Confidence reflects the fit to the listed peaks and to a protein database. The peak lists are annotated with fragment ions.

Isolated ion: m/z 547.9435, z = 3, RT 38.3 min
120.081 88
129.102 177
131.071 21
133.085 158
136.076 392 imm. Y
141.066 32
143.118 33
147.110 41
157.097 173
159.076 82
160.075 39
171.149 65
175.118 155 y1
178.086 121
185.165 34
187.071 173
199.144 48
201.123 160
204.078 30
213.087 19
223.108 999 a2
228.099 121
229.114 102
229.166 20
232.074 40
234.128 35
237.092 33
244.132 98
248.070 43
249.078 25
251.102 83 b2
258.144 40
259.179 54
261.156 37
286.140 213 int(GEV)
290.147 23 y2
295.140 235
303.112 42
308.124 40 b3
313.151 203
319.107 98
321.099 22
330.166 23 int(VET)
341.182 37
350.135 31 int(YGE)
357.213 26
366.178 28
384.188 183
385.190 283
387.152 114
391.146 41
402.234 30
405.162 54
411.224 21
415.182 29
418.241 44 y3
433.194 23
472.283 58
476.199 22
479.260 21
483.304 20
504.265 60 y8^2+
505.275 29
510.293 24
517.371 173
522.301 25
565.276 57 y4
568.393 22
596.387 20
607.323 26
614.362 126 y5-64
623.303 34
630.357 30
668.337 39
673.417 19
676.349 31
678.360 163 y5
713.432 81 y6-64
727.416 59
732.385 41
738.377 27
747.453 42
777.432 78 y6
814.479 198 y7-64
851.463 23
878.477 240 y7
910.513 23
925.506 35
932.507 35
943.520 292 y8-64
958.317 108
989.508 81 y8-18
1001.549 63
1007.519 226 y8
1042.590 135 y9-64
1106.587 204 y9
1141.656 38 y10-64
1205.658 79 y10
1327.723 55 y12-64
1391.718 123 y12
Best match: SYGEVVETVIM[Oxidation]KDR
Posterior probability: 99%
Competing matches: n/a
Elemental formula: C70H116N18O25S
Theoretical neutral mass: 1640.8080 Da
Measured neutral mass: 1640.809 Da

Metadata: Protonema extracts; anti-GFP (GFP-Trap) immunoprecipitation of Citrine-tagged AARE; SDS-PAGE band excision or on-bead trypsin digestion, C18 StageTips; nanoLC-MS/MS on Orbitrap Q Exactive Plus; Mascot and MaxQuant label-free quantification. Recorded for this sample: organism: Physcomitrella patens. Cleaved with trypsin.